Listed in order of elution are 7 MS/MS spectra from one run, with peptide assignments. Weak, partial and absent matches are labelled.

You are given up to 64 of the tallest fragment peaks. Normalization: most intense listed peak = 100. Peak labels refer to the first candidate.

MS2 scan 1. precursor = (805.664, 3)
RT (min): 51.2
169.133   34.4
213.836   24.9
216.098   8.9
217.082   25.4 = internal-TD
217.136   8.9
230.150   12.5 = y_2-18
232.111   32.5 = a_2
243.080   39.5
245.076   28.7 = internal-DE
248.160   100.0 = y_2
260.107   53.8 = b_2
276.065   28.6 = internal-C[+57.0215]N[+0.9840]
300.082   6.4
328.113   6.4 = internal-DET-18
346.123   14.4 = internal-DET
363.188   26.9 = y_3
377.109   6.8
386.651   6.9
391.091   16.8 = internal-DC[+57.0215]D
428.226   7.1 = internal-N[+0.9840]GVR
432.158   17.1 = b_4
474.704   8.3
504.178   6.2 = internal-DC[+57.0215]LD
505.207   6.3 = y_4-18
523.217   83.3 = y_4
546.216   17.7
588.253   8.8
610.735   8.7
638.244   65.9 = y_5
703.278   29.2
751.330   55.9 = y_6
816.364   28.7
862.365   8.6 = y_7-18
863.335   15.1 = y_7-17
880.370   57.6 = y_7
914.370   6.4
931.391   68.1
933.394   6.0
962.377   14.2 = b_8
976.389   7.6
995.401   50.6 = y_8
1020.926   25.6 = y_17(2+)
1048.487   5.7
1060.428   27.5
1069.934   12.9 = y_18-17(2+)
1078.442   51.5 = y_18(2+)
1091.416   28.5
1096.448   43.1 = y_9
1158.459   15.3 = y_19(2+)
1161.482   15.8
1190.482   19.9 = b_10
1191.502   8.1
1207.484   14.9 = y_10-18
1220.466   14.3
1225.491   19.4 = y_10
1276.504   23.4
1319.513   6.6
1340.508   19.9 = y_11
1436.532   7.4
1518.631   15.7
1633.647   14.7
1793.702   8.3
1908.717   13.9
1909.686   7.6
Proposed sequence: VC[+57.0215]N[+0.9840]GVRDC[+57.0215]LDETDELDC[+57.0215]DTK (confident, 99%)
Chemical formula: C93H151N27O42S3
Intensity explained: 65%
Cleavages seen: 15 of 19

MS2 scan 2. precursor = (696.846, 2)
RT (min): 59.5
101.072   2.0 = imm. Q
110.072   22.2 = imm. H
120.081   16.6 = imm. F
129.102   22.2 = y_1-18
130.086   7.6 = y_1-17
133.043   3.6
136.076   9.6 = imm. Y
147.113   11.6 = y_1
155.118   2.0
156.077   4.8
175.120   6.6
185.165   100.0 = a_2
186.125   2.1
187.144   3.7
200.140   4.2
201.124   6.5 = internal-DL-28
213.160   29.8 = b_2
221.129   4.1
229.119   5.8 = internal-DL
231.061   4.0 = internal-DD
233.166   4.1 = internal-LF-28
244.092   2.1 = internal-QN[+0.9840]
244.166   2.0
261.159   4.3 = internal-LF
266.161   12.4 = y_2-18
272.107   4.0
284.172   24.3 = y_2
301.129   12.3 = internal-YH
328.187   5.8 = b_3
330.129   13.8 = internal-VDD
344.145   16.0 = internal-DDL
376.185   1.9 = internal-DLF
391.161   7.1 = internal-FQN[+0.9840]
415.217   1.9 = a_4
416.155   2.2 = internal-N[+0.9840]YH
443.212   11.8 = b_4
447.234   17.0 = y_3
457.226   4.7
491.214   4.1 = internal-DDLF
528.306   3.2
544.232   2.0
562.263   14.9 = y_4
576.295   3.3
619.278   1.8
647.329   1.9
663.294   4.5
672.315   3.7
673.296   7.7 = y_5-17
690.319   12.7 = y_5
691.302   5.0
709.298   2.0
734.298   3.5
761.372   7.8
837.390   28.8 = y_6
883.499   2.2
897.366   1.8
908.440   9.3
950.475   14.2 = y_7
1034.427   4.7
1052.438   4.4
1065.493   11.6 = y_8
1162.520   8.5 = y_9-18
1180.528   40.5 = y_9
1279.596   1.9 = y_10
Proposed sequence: LVDDLFQN[+0.9840]YHK (confident, 99%)
Chemical formula: C64H93N15O20
Intensity explained: 83%
Cleavages seen: 10 of 10

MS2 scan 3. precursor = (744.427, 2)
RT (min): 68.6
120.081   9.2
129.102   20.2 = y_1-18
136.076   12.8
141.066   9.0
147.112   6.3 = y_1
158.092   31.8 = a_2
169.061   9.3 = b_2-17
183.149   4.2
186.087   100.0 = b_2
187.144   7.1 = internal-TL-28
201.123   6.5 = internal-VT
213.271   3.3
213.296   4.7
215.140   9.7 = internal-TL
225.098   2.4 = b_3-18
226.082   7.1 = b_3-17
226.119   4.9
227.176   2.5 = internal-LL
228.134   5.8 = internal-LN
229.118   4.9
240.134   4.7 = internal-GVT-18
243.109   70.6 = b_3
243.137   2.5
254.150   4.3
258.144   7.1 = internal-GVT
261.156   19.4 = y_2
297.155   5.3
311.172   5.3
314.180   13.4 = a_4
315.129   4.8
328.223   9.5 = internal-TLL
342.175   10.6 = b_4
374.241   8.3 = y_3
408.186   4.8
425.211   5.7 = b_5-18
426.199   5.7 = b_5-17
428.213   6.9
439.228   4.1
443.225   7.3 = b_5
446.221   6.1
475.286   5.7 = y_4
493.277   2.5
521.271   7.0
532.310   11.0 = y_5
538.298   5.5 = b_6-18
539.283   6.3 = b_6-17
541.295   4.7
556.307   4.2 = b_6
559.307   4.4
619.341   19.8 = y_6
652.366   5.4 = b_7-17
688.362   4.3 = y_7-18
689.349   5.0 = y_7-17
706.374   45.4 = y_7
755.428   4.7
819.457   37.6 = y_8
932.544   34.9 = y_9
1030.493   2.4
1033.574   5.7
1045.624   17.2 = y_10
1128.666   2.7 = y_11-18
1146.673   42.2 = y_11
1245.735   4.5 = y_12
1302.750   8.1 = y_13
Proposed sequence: NAGVTLLISSGTLNK (leaning, 75%)

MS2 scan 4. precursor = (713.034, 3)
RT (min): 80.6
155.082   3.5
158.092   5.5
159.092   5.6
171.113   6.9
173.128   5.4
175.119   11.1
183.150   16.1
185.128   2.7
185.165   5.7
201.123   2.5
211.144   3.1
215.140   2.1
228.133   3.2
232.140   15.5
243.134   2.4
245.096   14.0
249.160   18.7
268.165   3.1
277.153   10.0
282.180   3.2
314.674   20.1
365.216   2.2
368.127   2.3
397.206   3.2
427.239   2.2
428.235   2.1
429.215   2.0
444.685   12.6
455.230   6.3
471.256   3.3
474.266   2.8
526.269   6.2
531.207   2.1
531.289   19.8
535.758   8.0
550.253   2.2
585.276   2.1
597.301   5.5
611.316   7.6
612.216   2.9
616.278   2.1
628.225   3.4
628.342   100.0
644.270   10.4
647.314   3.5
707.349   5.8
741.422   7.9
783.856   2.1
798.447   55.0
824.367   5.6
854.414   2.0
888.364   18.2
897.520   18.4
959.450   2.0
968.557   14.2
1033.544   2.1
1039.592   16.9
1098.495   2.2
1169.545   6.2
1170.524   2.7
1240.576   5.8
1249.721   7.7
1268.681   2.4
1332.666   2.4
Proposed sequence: no peptide assigned

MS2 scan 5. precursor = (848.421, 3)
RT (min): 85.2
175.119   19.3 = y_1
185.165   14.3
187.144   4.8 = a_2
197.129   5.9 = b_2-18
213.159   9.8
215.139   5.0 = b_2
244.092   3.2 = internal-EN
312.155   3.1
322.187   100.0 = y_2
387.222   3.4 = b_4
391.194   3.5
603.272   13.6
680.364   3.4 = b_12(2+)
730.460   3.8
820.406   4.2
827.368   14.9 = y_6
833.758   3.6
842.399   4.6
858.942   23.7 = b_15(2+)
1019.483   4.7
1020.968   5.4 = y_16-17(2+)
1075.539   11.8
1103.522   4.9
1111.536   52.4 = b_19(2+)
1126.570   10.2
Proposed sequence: LTTAVPNELRIELEDFENDFR with a sodium ion in place of a proton (+21.982 Da) (unlocalised) (tentative, 40%)

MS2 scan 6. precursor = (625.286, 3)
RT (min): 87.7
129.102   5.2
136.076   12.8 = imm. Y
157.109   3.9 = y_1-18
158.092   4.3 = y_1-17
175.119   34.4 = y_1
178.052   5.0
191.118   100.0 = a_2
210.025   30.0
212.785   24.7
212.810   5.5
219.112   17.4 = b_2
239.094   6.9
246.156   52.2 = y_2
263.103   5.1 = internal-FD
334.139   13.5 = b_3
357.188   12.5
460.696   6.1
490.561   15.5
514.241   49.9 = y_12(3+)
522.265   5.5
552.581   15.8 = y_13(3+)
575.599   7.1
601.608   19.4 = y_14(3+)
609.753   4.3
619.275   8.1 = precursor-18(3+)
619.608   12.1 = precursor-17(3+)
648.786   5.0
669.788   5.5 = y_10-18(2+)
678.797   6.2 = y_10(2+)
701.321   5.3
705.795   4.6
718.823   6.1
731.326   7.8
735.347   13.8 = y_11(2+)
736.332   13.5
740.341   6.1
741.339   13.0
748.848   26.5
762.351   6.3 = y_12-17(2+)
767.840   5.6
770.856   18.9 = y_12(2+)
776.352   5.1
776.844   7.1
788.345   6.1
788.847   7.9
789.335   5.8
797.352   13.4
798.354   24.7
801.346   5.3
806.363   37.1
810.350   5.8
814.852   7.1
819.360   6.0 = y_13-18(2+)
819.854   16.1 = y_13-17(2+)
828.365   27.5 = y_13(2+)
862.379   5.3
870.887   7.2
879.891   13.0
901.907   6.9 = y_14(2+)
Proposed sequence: AFDALTQYLYQFEAR plus a calcium ion in place of two protons (+37.947 Da), site not determined (fairly confident, 90%)

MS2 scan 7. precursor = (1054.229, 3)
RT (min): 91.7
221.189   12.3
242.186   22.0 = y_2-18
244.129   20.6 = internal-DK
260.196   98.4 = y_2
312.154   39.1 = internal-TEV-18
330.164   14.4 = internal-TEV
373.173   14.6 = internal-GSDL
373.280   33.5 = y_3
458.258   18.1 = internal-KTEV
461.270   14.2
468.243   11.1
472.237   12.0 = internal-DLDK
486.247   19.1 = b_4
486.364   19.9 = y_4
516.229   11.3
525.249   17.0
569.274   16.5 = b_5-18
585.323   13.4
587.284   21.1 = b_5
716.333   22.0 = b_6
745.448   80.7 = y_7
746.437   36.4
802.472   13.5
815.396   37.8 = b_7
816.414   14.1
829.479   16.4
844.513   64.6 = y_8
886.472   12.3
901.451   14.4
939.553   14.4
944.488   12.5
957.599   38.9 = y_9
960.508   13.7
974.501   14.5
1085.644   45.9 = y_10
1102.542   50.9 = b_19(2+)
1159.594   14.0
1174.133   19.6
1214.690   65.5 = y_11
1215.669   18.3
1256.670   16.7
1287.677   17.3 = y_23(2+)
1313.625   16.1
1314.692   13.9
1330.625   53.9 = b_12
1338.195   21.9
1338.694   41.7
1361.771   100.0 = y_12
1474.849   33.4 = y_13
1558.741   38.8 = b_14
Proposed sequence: C[+39.9949]TLKTEVTGEIDLDKLFEQLVGSDLILK (leaning, 70%)

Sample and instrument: Material from Dreissena polymorpha was analysed. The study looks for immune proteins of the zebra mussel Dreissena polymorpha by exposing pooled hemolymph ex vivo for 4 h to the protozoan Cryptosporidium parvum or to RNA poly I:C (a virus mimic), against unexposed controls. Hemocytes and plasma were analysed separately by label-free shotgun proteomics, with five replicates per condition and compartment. Digest: trypsin. The experiment used Q Exactive HF as its mass spectrometer.